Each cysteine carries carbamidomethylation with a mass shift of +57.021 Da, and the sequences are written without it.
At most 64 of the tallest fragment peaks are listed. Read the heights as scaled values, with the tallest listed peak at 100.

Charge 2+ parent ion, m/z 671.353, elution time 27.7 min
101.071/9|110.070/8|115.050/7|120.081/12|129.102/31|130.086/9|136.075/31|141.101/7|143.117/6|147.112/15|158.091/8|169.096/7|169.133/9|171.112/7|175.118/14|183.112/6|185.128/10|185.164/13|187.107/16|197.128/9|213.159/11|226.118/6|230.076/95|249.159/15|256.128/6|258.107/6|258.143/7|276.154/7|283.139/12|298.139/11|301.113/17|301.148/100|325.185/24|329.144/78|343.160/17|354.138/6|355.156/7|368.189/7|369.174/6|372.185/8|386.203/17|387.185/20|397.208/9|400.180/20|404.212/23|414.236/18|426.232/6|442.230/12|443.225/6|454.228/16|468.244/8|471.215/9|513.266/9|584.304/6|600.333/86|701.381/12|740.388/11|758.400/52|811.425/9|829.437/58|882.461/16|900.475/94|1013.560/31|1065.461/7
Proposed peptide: GGDVIAAGTPVQEK
Estimated confidence: 99%
Elemental formula: C57H96N16O21
Matched intensity: 76%
Backbone bonds with an ion: 11 of 13
Species: Phaeodactylum tricornutum
Measured neutral mass: 1340.691 Da
Order not shown by the fragments: P10-V11
Peak annotations: y1 = 147.112; y2 = 276.154; y3 = 404.212; y5 = 600.333; y6 = 701.381; y7 = 758.400; y8 = 829.437; y9 = 900.475; y10 = 1013.560; b2 = 115.050; b3 = 230.076; b4 = 329.144; b5 = 442.230; b6 = 513.266; b7 = 584.304; y1-18 = 129.102; y1-17 = 130.086; y2-18 = 258.143; y3-18 = 386.203; y3-17 = 387.185; y7-18 = 740.388; y8-18 = 811.425; y9-18 = 882.461; a4 = 301.148; a5 = 414.236; int. PV-28 = 169.133; int. IA = 185.128; int. VI-28 = 185.164; int. PV = 197.128; int. VI = 213.159; int. GTP = 256.128; int. QE = 258.107; int. PVQ = 325.185; int. TPVQ = 426.232; int. PVQE = 454.228; immonium Q = 101.071

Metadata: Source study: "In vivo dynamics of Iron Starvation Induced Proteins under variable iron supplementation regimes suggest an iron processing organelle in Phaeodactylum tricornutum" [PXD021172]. The sample derives from Phaeodactylum tricornutum. Sample conditions: material: cells. Proteins were cut into peptides with trypsin. MS used: Q Exactive Plus.